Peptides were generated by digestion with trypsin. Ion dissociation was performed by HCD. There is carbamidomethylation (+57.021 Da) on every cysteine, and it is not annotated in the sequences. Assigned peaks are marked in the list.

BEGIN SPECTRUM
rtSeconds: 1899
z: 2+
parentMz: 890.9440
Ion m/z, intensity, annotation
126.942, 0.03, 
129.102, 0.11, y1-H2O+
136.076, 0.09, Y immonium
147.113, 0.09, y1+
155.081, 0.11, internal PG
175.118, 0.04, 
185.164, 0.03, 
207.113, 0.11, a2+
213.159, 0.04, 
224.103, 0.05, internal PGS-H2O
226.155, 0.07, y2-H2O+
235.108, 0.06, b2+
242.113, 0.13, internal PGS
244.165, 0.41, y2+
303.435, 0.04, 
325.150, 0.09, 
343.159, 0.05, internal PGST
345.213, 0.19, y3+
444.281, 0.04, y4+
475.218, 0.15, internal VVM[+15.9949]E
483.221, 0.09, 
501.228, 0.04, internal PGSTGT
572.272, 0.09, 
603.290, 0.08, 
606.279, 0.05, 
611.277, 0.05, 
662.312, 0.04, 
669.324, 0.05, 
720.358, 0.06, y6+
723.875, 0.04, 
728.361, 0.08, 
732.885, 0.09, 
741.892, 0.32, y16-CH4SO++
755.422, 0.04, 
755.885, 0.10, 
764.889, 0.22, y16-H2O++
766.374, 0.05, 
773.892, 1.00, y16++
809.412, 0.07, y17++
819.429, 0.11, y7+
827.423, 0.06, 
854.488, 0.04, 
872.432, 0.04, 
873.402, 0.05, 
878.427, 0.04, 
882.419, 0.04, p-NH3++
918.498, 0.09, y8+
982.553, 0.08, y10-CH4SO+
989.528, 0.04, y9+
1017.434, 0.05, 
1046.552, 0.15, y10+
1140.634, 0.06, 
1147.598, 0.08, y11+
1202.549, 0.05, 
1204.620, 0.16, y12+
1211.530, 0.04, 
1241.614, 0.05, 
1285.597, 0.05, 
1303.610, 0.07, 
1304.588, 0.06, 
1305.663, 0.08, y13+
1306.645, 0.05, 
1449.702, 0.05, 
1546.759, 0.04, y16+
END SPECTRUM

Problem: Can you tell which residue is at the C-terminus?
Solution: K, that is, lysine.

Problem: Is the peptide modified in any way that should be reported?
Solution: Modified: yes (oxidation on M13).

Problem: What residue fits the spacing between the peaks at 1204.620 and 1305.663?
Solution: The gap equals 101.043 and corresponds to threonine (T), which has a residue mass of 101.048.

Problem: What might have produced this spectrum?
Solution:
1) YAPGSTGTGAVVM[+15.9949]EVTPK 99%

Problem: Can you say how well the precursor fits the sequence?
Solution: Compared with the calculated m/z (890.9429), the error amounts to +1.2 ppm.

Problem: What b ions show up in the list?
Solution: b2.